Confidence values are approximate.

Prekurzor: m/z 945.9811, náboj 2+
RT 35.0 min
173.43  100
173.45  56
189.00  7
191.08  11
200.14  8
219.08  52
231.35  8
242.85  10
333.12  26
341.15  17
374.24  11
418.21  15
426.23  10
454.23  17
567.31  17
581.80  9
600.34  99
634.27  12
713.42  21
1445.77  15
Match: M[Oxidation]ANIFDEEIVLPENLK
Probability correct: 0.90
Mods: oxidation on M1 | Calculated mass: 1889.9445 Da | Cleavages seen: 6 of 15 | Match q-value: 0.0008 | Organism: Clostridioides difficile | Measured neutral mass: 1889.948 Da | Order taken from the database: M1-A2, F5-V10, P12-E13, N14-K16
Ion assignments:
y3: 374.24
y5: 600.34
y6: 713.42
y12: 1445.77
b2: 219.08
b3: 333.12
a2: 191.08
int PEN: 341.15
int LPEN: 454.23

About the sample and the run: Sample species: Clostridioides difficile 630. Sample details: strain: 630; material: cell lysate; extract: RNA-bait pull-down eluate (streptavidin beads). The enzyme used for digestion was trypsin. Precursors were fragmented using HCD; instrument: Orbitrap Fusion.